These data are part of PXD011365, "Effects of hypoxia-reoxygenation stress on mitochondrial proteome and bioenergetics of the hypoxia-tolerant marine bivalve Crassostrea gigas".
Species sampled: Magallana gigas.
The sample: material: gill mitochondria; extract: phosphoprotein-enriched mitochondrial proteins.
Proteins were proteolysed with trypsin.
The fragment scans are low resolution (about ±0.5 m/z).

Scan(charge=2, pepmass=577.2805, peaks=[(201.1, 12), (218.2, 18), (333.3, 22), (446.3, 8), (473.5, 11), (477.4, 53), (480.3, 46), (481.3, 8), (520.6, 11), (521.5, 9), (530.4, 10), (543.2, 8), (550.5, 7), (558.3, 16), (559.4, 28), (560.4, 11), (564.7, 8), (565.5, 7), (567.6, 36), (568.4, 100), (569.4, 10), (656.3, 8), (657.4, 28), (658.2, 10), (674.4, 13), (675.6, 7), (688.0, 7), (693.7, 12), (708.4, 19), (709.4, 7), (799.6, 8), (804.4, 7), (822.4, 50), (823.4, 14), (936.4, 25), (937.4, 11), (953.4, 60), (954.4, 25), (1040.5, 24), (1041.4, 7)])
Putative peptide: LSMNEVFDAK (confidence 0.99)
Precursor mass error: -1.8 ppm
Share of listed intensity explained: 71%
Backbone bonds with an ion: 7 of 9
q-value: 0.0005
Precursor neutral mass: 1152.546 Da
Order not fixed by the main ion series: E5-V6, A9-K10
Peak identities:
ion	m/z
b2	201.1
y2	218.2
y3	333.3
b4	446.3
y8 2+	477.4
y4	480.3
y4 isotope	481.3
b5-NH3	558.3
p-H2O 2+	568.4
b6-H2O	656.3
b6	674.4
b6 isotope	675.6
y6	708.4
y6 isotope	709.4
y7	822.4
y7 isotope	823.4
b8	936.4
b8 isotope	937.4
y8	953.4
y8 isotope	954.4
y9	1040.5
y9 isotope	1041.4